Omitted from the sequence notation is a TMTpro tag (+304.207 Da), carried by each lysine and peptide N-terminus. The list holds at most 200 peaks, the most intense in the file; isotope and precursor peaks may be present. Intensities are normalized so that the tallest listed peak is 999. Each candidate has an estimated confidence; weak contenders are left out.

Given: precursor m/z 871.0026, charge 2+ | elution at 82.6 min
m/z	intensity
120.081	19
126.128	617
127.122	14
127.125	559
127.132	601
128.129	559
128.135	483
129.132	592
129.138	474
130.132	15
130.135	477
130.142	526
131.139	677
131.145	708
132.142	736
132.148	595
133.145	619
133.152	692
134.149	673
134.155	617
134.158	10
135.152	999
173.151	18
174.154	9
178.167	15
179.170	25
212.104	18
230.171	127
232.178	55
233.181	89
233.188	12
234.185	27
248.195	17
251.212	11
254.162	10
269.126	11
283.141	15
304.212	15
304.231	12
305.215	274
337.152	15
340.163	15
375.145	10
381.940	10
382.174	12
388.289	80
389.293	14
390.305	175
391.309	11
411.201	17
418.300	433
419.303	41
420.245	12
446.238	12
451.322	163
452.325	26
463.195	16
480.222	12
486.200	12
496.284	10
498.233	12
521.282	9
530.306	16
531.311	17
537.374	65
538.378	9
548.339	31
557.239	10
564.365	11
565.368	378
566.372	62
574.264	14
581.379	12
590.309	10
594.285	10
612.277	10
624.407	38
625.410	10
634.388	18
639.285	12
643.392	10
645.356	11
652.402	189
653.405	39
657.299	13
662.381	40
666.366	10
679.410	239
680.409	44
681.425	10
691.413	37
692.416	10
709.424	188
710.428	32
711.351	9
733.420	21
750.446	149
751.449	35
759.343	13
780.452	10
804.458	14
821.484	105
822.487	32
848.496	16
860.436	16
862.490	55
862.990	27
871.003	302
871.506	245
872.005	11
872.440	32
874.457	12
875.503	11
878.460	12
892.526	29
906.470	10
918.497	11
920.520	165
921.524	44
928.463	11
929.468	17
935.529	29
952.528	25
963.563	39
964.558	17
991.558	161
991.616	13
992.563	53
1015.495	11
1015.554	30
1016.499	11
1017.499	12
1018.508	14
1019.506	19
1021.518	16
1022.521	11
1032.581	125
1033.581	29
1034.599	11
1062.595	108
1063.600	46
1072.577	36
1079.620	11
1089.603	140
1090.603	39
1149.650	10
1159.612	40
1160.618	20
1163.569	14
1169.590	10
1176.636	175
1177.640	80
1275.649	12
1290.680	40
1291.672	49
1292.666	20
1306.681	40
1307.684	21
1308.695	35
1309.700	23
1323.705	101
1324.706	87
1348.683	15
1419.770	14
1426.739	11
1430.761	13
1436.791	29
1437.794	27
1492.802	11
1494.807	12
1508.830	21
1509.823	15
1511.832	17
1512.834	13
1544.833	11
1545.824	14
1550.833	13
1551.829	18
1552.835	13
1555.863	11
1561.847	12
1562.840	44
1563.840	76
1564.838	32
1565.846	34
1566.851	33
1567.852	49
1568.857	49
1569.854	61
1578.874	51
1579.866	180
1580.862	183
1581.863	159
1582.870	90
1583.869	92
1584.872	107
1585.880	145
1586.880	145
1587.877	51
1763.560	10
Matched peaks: y1 = 451.322 | y3 = 679.410 | y4 = 750.446 | y5 = 821.484 | y6 = 935.529 | y7 = 1032.581 | y8 = 1089.603 | y10 = 1323.705 | b1 = 418.300 | b2 = 565.368 | b3 = 652.402 | b4 = 709.424 | b6 = 920.520 | b7 = 991.558 | b8 = 1062.595 | b9 = 1176.636 | b10 = 1290.680 | y2-NH3 = 548.339 | y3-NH3 = 662.381 | y4-NH3 = 733.420 | y5-NH3 = 804.458 | y6-NH3 = 918.497 | y7-NH3 = 1015.554 | y8-NH3 = 1072.577 | y10-NH3 = 1306.681 | b3-H2O = 634.388 | b4-H2O = 691.413 | b9-NH3 = 1159.612 | a1 = 390.305 | a2 = 537.374 | a3 = 624.407 | a4 = 681.425 | a6 = 892.526 | a7 = 963.563 | a8 = 1034.599 | parent-NH3++ = 862.490 | parent++ = 871.003 | int(PN) = 212.104 | int(GPN) = 269.126 | int(PNA) = 283.141 | int(GPNA) = 340.163 | immonium F = 120.081 | intact tag = 305.215 | reporter ion = 126.128 | reporter ion = 127.122 | reporter ion = 127.125 | reporter ion = 127.132 | reporter ion = 128.129 | reporter ion = 128.135 | reporter ion = 129.132 | reporter ion = 129.138 | reporter ion = 130.132 | reporter ion = 130.135 | reporter ion = 130.142 | reporter ion = 131.139 | reporter ion = 131.145 | reporter ion = 132.142 | reporter ion = 132.148 | reporter ion = 133.145 | reporter ion = 133.152 | reporter ion = 134.149 | reporter ion = 134.155 | reporter ion = 134.158 | reporter ion = 135.152 | a1 13C = 391.309 | b1 13C = 419.303 | y1 13C = 452.325 | a2 13C = 538.378 | b2 13C = 566.372 | a3 13C = 625.410 | b3 13C = 653.405 | y3 13C = 680.409 | b4-H2O 13C = 692.416 | b4 13C = 710.428 | y4 13C = 751.449 | y5 13C = 822.487 | parent-NH3++ 13C = 862.990 | parent++ 13C = 871.506 | parent++ 13C2 = 872.005 | b6 13C = 921.524 | a7 13C = 964.558 | b7 13C = 992.563 | y7 13C = 1033.581 | b8 13C = 1063.600 | y8 13C = 1090.603 | b9-NH3 13C = 1160.618 | b9 13C = 1177.640 | y10-NH3 13C = 1307.684 | y10 13C = 1324.706
Candidates:
1) LFSGPNAANNK: confident
Monoisotopic mass: 1739.9816 Da | Explained intensity: 84% | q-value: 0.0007 | Protein match: Spermatid perinuclear RNA-binding protein (Strbp, Q91WM1) | Protein positions: 574-584 | Order taken from the database: none

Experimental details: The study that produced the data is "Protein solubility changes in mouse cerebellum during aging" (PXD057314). Source organism: Mus musculus. The study examines how protein solubility in mouse cerebellum changes with age, profiling soluble and insoluble (insolubilome) tissue fractions. Samples were pooled in one 18-plex TMT set, and each run is one basic pH reverse phase fraction of that pooled mix. The proteins were cleaved with trypsin. The mass spectrometer used was Orbitrap Exploris 480, with HCD as the fragmentation method.